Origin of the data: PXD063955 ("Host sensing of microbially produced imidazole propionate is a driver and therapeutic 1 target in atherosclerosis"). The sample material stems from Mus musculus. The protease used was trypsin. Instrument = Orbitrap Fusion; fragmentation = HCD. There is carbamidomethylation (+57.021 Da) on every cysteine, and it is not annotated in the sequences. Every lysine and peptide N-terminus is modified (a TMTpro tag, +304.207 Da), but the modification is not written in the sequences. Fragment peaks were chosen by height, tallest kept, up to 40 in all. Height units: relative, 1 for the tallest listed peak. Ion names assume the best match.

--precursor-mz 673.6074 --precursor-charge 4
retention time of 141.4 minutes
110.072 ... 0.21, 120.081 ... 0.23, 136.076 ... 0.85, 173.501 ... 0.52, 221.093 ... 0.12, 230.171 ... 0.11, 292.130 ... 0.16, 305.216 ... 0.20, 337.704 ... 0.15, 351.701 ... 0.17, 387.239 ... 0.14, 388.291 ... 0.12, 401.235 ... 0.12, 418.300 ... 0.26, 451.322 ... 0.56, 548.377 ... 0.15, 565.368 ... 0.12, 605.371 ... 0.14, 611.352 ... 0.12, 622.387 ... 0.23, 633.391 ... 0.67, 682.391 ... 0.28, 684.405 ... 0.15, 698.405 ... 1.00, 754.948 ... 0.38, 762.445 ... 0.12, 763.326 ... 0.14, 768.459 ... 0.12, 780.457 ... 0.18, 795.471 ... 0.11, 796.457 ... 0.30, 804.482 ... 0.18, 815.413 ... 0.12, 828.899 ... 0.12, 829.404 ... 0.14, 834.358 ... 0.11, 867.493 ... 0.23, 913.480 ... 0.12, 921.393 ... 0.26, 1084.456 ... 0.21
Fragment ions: 763.326 (y6), 834.358 (y7), 921.393 (y8), 1084.456 (y9), 418.300 (b1), 605.371 (b5²⁺), 698.405 (b7²⁺), 754.948 (b8²⁺), 804.482 (b9²⁺), 795.471 (b9-H2O²⁺), 136.076 (imm(Y)), 305.216 (tag ion)
Putative peptide: LKTEEGEIVYSAEESENR - 0.90
Monoisotopic mass: 2690.3896 Da; Error: +4.0 ppm; Intensity explained: 40%; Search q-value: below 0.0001; Taxon: Mus musculus; Observed mass: 2690.400 Da; Residues whose order the peaks leave open: K2-E5, G6-E7, E13-R18